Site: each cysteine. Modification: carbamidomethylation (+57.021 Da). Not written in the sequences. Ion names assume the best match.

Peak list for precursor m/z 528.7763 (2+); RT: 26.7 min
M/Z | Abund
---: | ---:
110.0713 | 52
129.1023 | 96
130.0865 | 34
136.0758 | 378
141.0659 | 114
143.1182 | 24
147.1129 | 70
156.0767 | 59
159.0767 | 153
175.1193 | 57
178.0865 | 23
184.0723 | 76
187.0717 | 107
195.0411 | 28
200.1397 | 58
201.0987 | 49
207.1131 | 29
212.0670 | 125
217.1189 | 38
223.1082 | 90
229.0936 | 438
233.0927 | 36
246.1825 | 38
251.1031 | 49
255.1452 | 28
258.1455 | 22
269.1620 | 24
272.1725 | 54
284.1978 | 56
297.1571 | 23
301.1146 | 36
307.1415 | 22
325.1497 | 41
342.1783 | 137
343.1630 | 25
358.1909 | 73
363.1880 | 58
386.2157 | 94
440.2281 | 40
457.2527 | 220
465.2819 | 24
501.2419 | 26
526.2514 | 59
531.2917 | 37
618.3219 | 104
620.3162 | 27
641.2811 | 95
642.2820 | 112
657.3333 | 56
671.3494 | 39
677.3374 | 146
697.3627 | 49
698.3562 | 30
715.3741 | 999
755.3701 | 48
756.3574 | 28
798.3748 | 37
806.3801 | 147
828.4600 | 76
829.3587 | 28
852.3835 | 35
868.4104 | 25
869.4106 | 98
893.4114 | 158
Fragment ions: 175.1193 [y1+], 272.1725 [y2+], 531.2917 [y5+], 618.3219 [y6+], 715.3741 [y7+], 358.1909 [y7++], 828.4600 [y8+], 229.0936 [b2+], 342.1783 [b3+], 255.1452 [y2-NH3+], 697.3627 [y7-H2O+], 212.0670 [b2-NH3+], 325.1497 [b3-NH3+], 201.0987 [a2+], 141.0659 [internal SA-H2O], 159.0767 [internal SA], 343.1630 [internal PSSA]
Call: NNLPSSATPR
How sure: near certain
Mods: none | Precursor mass error: +2.0 ppm | Cleavages seen: 6 of 9 | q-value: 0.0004 | Termini: one end was not made by the enzyme | Order not shown by the fragments: S6-T8

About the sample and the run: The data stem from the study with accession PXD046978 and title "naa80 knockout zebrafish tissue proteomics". The material is from Danio rerio. The proteins had been digested by trypsin. Instrument: Orbitrap Exploris 480, HCD.